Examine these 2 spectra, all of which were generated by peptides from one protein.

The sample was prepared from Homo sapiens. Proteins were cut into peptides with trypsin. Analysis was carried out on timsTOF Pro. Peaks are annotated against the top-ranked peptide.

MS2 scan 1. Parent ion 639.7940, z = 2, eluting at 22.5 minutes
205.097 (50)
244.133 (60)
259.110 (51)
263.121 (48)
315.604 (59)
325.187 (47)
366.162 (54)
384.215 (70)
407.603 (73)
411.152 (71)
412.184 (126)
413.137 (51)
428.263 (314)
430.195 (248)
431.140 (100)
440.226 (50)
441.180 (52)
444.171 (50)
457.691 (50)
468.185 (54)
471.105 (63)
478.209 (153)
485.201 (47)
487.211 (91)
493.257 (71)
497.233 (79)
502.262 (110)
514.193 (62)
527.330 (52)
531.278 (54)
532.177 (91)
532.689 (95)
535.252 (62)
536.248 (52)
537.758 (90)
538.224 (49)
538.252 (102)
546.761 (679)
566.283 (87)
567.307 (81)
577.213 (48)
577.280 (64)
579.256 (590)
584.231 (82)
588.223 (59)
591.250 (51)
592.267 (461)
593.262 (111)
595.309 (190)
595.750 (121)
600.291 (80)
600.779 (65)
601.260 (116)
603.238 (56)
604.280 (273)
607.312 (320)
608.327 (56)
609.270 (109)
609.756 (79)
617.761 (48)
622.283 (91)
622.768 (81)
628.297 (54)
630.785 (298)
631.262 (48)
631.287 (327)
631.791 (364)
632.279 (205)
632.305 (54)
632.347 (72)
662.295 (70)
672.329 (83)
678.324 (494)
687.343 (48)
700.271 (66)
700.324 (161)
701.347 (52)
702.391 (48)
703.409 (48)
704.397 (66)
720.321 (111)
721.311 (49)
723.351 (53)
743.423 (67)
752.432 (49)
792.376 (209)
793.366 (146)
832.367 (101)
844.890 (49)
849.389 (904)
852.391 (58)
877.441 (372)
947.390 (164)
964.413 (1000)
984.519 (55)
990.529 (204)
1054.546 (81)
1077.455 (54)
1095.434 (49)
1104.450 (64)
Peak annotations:
478.209	y3 +C(pam)ER
579.256	y4 +T
678.324	y5 +V
792.376	y6 +N
849.389	y7 +G
964.413	y8 +D
546.761	y9++ +K
604.280	y10++ +D
430.195	b4
487.211	b5 +G
601.260	b6 +N
700.324	b7 +V
1104.450	b10 +TC(pam)E
832.367	y7-NH3
947.390	y8-NH3
537.758	y9-H2O++
538.252	y9-NH3++
595.750	y10-NH3++
412.184	b4-H2O
584.231	b6-NH3
672.329	a7
630.785	precursor-H2O++
631.287	precursor-NH3++
631.791	precursor-NH3++ isotope
Suggested sequence: ADKDGNVTC(pam)ER
Est. probability: 99%

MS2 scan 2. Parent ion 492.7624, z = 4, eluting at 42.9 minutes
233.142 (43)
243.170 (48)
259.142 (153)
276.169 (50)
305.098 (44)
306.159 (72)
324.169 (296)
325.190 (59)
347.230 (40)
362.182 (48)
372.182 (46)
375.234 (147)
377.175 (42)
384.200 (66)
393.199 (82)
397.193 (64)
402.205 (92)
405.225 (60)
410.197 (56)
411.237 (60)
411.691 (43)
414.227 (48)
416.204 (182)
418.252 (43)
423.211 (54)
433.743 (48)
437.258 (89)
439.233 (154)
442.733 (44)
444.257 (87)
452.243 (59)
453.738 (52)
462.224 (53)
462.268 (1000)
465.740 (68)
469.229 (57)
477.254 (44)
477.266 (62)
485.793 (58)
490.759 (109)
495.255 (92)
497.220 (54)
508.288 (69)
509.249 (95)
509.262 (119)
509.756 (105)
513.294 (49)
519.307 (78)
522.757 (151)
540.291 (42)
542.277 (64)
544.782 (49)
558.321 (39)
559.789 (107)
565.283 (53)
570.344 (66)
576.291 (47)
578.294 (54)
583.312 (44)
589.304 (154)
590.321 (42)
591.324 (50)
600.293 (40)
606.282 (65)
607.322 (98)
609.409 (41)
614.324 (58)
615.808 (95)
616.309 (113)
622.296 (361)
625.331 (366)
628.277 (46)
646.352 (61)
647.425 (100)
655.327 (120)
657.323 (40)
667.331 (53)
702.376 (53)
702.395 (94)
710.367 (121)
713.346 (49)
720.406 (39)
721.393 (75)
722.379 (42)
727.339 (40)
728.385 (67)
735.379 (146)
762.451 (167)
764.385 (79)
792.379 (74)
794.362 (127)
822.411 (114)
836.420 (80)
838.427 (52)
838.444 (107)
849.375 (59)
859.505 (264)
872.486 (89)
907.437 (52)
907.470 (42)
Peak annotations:
276.169	y2 +TR
375.234	y3 +V
462.268	y4 +S
625.331	y5 +Y
540.291	y9++
324.169	b3 +SVH
437.258	b4 +I
508.288	b5 +A
655.327	b6 +M(ox)
792.379	b7 +H
509.249	b9++ +PQ
615.808	b11++ +VN
259.142	y2-NH3
444.257	y4-H2O
607.322	y5-H2O
720.406	y6-H2O
721.393	y6-NH3
306.159	b3-H2O
591.324	b6-CH4SO
728.385	b7-CH4SO
838.427	b15-NH3++
764.385	a7
325.190	internal PQV
439.233	internal PQVN
616.309	b11++ isotope
Suggested sequence: SVHIAM(ox)HPQVNIYSVTR
Est. probability: 98%

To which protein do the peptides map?
Fascin (FSCN1, Q16658).

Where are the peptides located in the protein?
ADKDGNVTCER (72-82), SVHIAMHPQVNIYSVTR (133-149).

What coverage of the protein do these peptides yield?
Of 493 residues, they cover 28 (6%).